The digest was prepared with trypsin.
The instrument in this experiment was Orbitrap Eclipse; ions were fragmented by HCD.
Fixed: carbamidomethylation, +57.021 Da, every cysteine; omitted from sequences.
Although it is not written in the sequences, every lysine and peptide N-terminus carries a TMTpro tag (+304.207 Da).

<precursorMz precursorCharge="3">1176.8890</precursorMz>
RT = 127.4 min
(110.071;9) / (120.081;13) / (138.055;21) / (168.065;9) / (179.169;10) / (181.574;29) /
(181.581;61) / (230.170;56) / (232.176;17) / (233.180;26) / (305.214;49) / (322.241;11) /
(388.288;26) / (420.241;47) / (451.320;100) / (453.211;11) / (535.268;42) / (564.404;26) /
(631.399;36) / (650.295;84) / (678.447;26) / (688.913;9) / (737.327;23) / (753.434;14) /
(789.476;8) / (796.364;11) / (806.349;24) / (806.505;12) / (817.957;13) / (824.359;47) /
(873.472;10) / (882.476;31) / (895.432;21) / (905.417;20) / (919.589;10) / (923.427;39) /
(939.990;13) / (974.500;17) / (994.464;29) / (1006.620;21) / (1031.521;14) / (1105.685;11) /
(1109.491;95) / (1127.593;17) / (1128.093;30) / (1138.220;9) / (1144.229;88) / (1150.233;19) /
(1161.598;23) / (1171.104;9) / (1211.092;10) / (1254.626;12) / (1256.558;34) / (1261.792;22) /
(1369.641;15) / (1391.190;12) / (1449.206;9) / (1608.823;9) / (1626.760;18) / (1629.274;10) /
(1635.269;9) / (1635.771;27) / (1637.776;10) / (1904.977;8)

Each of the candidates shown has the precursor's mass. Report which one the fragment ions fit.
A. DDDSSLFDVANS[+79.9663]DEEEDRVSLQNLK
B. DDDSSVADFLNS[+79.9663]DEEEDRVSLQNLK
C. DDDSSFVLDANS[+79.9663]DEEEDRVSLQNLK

B, that is, DDDSSVADFLNS[+79.9663]DEEEDRVSLQNLK. Tally of matched b and y ions: 20 for A, 24 for B and 20 for C.

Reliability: secure, 99%
Peaks accounted for:
  451.32 y1 +K
  564.40 y2 +L
  678.45 y3 +N
  806.51 y4 +Q
  919.59 y5 +L
  1006.62 y6 +S
  1105.69 y7 +V
  1261.79 y8 +R
  631.40 y8(2+)
  688.91 y9(2+) +D
  753.43 y10(2+) +E
  817.96 y11(2+) +E
  882.48 y12(2+) +E
  939.99 y13(2+) +D
  420.24 b1 +D
  535.27 b2 +D
  650.30 b3 +D
  737.33 b4 +S
  824.36 b5 +S
  923.43 b6 +V
  994.46 b7 +A
  1109.49 b8 +D
  1256.56 b9 +F
  1369.64 b10 +L
  789.48 y4-NH3
  873.47 y12-H2O(2+)
  974.50 y14-H3PO4(2+)
  1031.52 y15-H3PO4(2+)
  1161.60 y17-H3PO4(2+)
  1254.63 y19-H3PO4(2+)
  1391.19 y22-H3PO4(2+)
  806.35 b5-H2O
  905.42 b6-H2O
  796.36 a5
  895.43 a6
  1144.23 p-H3PO4(3+)
  120.08 imm F
  305.21 tag ion